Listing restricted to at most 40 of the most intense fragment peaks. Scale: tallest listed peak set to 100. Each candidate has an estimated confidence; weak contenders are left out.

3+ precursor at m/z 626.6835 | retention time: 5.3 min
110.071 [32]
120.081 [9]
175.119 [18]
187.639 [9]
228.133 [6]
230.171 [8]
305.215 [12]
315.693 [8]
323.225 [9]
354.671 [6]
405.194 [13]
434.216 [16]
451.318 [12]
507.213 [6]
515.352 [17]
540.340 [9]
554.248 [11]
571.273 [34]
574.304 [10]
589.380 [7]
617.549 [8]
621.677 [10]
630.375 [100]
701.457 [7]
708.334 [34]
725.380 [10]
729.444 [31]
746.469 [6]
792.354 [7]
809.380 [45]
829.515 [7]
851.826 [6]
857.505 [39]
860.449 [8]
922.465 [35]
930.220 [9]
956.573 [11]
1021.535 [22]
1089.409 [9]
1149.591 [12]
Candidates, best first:
  [+304.2071]-PIDVQVITHHMQR	0.99
Chemical formula: C76[13C]7H137N23[15N]2O22S
Precursor mass error: +1.1 ppm
Explained intensity: 76%
Backbone bonds with an ion: 10 of 12
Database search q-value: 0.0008
Protein: Actin-related protein 3 (ACTR3, P61158)
Residues: 362-374
Precursor neutral mass: 1877.029 Da
Order not shown by the fragments: P1-I2, M11-Q12
Ions assigned:
110.071 [32] (H immonium)
120.081 [9] (n/a)
175.119 [18] (y1)
187.639 [9] (n/a)
228.133 [6] (int(VQ))
230.171 [8] (n/a)
305.215 [12] (whole tag)
315.693 [8] (n/a)
323.225 [9] (n/a)
354.671 [6] (y5++)
405.194 [13] (y6++)
434.216 [16] (y3)
451.318 [12] (n/a)
507.213 [6] (int(THHM))
515.352 [17] (b2)
540.340 [9] (n/a)
554.248 [11] (y4-NH3)
571.273 [34] (y4)
574.304 [10] (n/a)
589.380 [7] (n/a)
617.549 [8] (n/a)
621.677 [10] (n/a)
630.375 [100] (b3)
701.457 [7] (n/a)
708.334 [34] (y5)
725.380 [10] (n/a)
729.444 [31] (b4)
746.469 [6] (n/a)
792.354 [7] (y6-NH3)
809.380 [45] (y6)
829.515 [7] (n/a)
851.826 [6] (n/a)
857.505 [39] (b5)
860.449 [8] (n/a)
922.465 [35] (y7)
930.220 [9] (n/a)
956.573 [11] (b6)
1021.535 [22] (y8)
1089.409 [9] (n/a)
1149.591 [12] (y9)

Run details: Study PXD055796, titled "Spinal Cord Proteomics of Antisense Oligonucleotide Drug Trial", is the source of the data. Sample source (organism): Homo sapiens. Sample details: run type: fraction series; material: spinal cord tissue; extract: high-pH reversed-phase peptide fraction; fraction: 06. Protein digestion was performed with trypsin. The fragmentation method was HCD, and the measurements were made on Orbitrap Astral.